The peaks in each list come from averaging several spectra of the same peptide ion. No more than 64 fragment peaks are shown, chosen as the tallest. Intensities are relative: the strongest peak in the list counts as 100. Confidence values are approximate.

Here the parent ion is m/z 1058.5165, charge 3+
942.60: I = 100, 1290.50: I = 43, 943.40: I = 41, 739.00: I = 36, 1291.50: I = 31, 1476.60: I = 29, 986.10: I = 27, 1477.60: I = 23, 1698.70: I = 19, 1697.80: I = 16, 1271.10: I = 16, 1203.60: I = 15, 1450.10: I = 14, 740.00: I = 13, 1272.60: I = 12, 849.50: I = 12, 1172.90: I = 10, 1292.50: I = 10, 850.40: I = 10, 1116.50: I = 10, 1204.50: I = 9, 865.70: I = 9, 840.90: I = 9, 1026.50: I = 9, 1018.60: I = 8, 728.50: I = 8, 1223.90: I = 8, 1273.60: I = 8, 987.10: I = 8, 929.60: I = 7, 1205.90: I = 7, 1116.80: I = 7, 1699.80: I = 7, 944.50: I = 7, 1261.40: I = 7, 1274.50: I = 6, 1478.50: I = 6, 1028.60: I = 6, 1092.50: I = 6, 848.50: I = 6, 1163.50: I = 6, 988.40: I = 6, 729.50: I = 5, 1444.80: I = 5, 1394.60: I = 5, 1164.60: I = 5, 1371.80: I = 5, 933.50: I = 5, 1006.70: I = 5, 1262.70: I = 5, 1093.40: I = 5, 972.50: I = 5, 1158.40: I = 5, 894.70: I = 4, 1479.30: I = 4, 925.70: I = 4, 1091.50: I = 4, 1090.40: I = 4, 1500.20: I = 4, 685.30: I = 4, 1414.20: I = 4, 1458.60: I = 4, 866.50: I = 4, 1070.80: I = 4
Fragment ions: {"728.50": "y6", "739.00": "y13(2+)", "840.90": "b17-H2O(2+) or b17-NH3(2+)", "849.50": "b17(2+)", "865.70": "y16(2+)", "942.60": "y18(2+)", "986.10": "y19(2+)", "1090.40": "b10", "1092.50": "y9", "1093.40": "y9 isotope", "1116.50": "y21(2+)", "1163.50": "y10", "1164.60": "y10 isotope", "1172.90": "y22(2+)", "1203.60": "b11", "1204.50": "b11 isotope", "1223.90": "b24(2+)", "1271.10": "y24(2+)", "1290.50": "b12", "1291.50": "b12 isotope", "1292.50": "y11", "1450.10": "b28(2+)", "1458.60": "y13-H2O", "1476.60": "y13", "1477.60": "y13 isotope", "1500.20": "b29(2+)", "1697.80": "b17", "1698.70": "b17 isotope"}
ID: LATM(ox)SNPVLM(ox)LSPGPGVPSEAGC(cam)M(ox)PELLTR (90%)
Chemical formula: C134H225N35O45S4 | Theoretical neutral mass: 3172.5277 Da | Intensity explained: 65% | Backbone bonds with an ion: 14 of 29 | Source protein: Bifunctional protein TrpGD (trpGD, P00904) | Protein's organism: Escherichia coli

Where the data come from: Material from Escherichia coli was analysed. The technique used to fragment the peptides was CID. Fragment m/z values are accurate only to about 0.5.